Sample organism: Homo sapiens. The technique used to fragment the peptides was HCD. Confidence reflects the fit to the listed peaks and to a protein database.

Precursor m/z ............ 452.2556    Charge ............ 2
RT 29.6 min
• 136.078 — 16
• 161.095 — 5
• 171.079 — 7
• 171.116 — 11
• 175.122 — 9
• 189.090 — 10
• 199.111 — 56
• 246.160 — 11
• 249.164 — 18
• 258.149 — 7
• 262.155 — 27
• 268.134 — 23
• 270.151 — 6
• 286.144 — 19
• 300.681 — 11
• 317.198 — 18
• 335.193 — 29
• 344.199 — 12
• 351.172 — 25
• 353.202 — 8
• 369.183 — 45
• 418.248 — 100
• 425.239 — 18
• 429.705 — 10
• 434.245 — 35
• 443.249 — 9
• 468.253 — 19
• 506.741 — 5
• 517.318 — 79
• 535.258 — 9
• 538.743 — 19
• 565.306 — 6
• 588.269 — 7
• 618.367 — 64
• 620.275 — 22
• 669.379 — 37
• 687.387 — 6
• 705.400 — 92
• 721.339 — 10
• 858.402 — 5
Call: (ac)-RSTVTAAR (confidence 0.99)
Elemental formula: C36H66N14O13
Mass error: +3.6 ppm
Bond coverage: 7 of 7
Protein: Leucine-rich repeat-containing protein 4 (LRRC4, Q9HBW1)
Residues whose order the peaks leave open: none
Interpreted peaks: [(175.12, "y1"), (246.16, "y2"), (317.20, "y3"), (418.25, "y4"), (517.32, "y5"), (618.37, "y6"), (705.40, "y7"), (353.20, "y7 2+"), (300.68, "y6-H2O 2+"), (687.39, "y7-H2O"), (344.20, "y7-H2O 2+"), (161.10, "internal ST-CO"), (171.08, "internal ST-H2O"), (189.09, "internal ST")]